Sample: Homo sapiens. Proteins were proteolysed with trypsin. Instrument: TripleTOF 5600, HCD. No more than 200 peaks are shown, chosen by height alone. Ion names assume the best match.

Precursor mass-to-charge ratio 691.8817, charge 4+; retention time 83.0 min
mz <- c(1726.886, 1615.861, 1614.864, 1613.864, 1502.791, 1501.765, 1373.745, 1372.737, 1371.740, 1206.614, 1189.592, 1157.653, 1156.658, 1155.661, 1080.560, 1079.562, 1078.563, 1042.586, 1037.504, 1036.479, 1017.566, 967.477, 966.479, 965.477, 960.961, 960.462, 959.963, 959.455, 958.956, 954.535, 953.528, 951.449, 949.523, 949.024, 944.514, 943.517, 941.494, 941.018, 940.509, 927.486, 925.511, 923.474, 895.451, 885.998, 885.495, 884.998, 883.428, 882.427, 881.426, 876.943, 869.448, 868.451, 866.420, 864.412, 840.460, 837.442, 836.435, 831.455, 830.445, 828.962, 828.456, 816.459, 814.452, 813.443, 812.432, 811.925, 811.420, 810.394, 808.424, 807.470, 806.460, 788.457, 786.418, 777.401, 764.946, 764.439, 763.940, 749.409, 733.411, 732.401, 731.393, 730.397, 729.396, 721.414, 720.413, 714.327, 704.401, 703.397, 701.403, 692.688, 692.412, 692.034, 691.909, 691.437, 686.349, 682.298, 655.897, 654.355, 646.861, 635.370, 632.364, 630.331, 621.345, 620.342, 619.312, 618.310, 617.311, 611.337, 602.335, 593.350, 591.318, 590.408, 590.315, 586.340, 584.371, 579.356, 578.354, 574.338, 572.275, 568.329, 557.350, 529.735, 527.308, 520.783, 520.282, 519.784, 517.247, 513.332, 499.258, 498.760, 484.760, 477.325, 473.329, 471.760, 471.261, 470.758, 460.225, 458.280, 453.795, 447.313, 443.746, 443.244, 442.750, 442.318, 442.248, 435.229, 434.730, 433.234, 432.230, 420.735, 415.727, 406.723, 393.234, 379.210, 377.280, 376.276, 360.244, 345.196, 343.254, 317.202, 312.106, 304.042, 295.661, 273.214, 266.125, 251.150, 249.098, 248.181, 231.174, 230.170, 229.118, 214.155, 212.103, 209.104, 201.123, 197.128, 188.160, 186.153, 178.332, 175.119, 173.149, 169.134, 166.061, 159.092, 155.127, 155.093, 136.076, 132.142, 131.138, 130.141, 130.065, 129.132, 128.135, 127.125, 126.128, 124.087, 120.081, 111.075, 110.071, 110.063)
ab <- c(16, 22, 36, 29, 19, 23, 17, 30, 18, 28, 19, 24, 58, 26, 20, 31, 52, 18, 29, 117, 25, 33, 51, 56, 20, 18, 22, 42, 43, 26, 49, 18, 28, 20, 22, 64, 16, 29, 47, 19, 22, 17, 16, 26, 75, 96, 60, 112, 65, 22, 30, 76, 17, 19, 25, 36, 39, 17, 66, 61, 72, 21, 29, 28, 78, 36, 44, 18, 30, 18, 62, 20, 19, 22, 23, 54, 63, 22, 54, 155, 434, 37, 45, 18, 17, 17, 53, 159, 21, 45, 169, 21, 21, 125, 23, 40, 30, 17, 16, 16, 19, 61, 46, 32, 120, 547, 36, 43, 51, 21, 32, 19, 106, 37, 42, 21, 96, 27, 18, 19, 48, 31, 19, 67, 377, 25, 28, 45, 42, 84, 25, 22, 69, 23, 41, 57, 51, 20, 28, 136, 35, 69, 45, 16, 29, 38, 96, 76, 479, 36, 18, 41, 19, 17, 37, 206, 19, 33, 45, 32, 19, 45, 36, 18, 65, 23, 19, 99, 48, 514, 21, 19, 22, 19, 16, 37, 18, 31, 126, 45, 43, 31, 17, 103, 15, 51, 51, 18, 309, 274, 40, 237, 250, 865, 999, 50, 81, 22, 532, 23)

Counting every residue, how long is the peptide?
The peptide has 17 residues.

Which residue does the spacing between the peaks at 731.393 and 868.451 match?
With a residue mass of 137.059, histidine (H) matches the gap of 137.058.

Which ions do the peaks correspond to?
mz,ion
376.276,y1+
447.313,y2+
578.354,y3+
806.460,y5+
953.528,y6+
655.897,y7++
720.413,y8++
763.940,y9++
828.456,y10++
884.998,y11++
949.024,y12++
1017.566,y13++
317.202,b1+
432.230,b2+
618.310,b3+
731.393,b4+
868.451,b5+
434.730,b5++
498.760,b6++
788.457,y5-H2O+
940.509,y12-NH3++
590.315,a3+
703.397,a4+
840.460,a5+
201.123,DL-CO internal
229.118,DL internal
251.150,IH internal
266.125,HQ internal
379.210,IHQ internal
574.338,SEK[+229.1629] internal
721.414,SEK[+229.1629]F internal
749.409,EK[+229.1629]FD internal
110.071,Imm-H
120.081,Imm-F
159.092,Imm-W
230.170,tag ion
126.128,reporter ion
127.125,reporter ion
128.135,reporter ion
129.132,reporter ion
130.141,reporter ion
131.138,reporter ion
111.075,Imm-H isotope
132.142,reporter ion isotope
231.174,tag ion isotope
377.280,y1+ isotope
433.234,b2+ isotope
435.229,b5++ isotope
499.258,b6++ isotope
579.356,y3+ isotope
591.318,a3+ isotope
619.312,b3+ isotope
704.401,a4+ isotope
732.401,b4+ isotope
733.411,b4+ 2nd isotope
764.439,y9++ isotope
764.946,y9++ 2nd isotope
807.470,y5+ isotope
828.962,y10++ isotope
869.448,b5+ isotope
885.495,y11++ isotope
885.998,y11++ 2nd isotope
941.018,y12-NH3++ isotope
949.523,y12++ isotope
954.535,y6+ isotope

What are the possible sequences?
[+229.1629]-SDWIHQLESEK[+229.1629]FDLMAK[+229.1629]
ID confidence: secure

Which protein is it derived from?
Troponin T, slow skeletal muscle (TNNT1, P13805), residues 227 to 243.